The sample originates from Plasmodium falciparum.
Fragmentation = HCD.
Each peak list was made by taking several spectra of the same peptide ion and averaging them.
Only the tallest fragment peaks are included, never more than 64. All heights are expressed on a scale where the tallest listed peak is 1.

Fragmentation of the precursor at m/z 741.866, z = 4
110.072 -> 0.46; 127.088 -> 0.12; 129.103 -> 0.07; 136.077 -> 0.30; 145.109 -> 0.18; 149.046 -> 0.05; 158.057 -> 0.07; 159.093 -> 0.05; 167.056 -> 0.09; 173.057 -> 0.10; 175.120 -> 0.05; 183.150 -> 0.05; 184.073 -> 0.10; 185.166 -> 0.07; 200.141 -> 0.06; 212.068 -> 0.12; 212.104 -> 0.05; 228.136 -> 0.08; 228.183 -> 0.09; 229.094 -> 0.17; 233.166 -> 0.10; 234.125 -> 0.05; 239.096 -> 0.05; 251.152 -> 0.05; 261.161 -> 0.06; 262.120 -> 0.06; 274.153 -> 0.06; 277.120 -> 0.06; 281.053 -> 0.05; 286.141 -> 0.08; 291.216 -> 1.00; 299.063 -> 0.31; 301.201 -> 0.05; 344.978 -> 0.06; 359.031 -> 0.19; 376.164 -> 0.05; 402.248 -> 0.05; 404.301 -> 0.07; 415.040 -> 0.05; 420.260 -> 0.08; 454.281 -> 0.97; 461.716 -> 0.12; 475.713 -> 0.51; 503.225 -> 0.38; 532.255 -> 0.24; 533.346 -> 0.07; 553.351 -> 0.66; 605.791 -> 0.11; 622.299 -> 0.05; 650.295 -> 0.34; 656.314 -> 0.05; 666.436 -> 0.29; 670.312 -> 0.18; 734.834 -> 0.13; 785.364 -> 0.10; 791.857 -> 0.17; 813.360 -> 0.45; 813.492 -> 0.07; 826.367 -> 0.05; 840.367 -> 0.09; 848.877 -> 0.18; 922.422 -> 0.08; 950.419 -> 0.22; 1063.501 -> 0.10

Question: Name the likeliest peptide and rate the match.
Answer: [iTRAQ4plex]-ENDFYHLFEENNLNNNFIVYK[iTRAQ4plex]
Conf.: 99%

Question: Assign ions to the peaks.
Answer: 110.072 = imm. H; 136.077 = imm. Y; 145.109 = intact tag; 200.141 = NL-28 internal; 228.136 = NL internal; 229.094 = NN internal; 233.166 = LF-28 internal; 234.125 = NF-28 internal; 251.152 = HL internal; 261.161 = LF internal; 262.120 = NF internal; 274.153 = b1; 277.120 = FE internal; 291.216 = y1; 376.164 = NNF internal; 454.281 = y2; 475.713 = b6^2; 503.225 = b3; 532.255 = b7^2; 553.351 = y3; 605.791 = b8^2; 622.299 = a4; 650.295 = b4; 666.436 = y4; 670.312 = b9^2; 734.834 = b10^2; 785.364 = a5; 791.857 = b11^2; 813.360 = b5; 840.367 = b12-17^2; 848.877 = b12^2; 922.422 = a6; 950.419 = b6; 1063.501 = b7

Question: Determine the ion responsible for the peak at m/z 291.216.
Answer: m/z 291.216: y1, the last residue (K), charge 1+.